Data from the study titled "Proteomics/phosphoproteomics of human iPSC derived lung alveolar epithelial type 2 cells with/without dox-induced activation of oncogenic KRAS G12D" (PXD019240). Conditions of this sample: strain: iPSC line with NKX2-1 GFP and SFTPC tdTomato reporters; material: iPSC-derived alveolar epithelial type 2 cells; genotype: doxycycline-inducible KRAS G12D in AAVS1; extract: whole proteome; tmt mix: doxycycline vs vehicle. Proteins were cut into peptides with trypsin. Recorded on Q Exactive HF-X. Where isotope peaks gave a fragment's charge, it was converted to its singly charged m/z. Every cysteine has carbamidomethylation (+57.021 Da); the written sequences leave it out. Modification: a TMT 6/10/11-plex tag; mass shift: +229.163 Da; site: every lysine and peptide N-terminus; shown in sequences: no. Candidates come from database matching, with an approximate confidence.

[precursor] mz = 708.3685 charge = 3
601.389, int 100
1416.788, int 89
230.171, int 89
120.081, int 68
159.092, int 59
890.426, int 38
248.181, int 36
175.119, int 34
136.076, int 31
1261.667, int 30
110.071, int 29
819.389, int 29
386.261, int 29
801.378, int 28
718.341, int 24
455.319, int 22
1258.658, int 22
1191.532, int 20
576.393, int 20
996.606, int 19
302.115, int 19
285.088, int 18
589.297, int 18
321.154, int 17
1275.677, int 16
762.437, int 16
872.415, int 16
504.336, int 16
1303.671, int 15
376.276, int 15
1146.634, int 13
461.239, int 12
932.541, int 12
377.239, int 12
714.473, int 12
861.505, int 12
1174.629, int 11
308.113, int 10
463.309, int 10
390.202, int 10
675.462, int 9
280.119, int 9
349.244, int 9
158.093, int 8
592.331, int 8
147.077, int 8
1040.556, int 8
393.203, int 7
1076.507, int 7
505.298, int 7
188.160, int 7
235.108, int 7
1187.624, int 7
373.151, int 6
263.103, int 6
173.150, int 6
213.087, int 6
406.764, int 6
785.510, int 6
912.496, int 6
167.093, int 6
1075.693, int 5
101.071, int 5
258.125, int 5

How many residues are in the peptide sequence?
The peptide is 14 residues long.

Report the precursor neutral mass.
2122.084 Da [(m/z − 1.00728) × 3].

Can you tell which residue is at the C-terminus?
Glutamine (Q)

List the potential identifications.
CAQETAWDFALPKQ 0.99

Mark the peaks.
101.07 Imm-Q; 120.08 Imm-F; 147.08 y1; 159.09 Imm-W; 230.17 tag ion; 373.15 int(AWD); 390.20 b1; 461.24 b2; 504.34 y2; 589.30 b3; 601.39 y3; 714.47 y4; 718.34 b4; 785.51 y5; 801.38 b5-H2O; 819.39 b5; 872.42 b6-H2O; 890.43 b6; 1076.51 b7; 1191.53 b8